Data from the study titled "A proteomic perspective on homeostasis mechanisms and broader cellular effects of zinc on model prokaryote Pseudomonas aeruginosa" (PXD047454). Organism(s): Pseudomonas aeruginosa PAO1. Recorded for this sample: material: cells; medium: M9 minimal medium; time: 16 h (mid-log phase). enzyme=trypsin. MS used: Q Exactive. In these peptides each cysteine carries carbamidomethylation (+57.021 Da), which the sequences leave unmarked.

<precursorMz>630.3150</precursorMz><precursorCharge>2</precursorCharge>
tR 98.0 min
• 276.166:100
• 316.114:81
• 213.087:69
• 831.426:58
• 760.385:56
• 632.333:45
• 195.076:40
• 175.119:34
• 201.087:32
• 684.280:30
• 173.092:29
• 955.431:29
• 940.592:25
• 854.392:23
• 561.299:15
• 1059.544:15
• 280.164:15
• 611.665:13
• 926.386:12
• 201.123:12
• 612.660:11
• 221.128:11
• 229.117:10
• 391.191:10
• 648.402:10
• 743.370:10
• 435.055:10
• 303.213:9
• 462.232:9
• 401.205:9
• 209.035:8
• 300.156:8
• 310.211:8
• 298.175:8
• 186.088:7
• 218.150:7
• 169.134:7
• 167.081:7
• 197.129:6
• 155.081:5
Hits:
1. AEDLAQAVADTR, probability 99%
Chemical formula: C51H86N16O21
Precursor error: +0.1 ppm
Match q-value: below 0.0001
Organism: Pseudomonas aeruginosa
Order taken from the database: A1-E2
Assigned peaks:
mz,ion
173.092,a2
175.119,y1
201.087,b2
201.123,internal DL-CO
229.117,internal DL
276.166,y2
300.156,internal DLA
316.114,b3
391.191,y3
462.232,y4
561.299,y5
632.333,y6
743.370,y7-NH3
760.385,y7
831.426,y8
1059.544,y10